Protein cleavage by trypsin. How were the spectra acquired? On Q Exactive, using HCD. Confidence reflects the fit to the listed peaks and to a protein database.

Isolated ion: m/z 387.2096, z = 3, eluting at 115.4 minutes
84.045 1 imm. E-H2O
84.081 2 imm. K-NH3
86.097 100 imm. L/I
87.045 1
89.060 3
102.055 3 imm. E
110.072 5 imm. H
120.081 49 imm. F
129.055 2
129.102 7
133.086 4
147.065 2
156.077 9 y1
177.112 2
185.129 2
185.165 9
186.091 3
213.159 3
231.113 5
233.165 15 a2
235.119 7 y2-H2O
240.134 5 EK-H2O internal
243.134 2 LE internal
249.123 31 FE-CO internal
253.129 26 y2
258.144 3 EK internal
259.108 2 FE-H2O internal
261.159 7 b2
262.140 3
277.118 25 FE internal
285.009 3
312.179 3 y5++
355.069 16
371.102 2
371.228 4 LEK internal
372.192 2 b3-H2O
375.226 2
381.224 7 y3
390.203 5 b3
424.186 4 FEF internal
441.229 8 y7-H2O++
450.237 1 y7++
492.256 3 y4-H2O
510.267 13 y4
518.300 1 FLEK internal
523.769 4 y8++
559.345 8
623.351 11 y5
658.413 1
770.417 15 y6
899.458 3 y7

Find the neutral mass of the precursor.
The expression (m/z − 1.00728) × 3 evaluates to 1158.607 Da.

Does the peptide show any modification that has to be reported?
None to report.

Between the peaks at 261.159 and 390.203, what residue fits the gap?
The spacing of 129.044 matches glutamate (E), whose residue mass is 129.043.

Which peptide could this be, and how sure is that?
LFEFLEKPH
Certainty: 99%
Other candidates: -

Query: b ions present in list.
b2 and b3.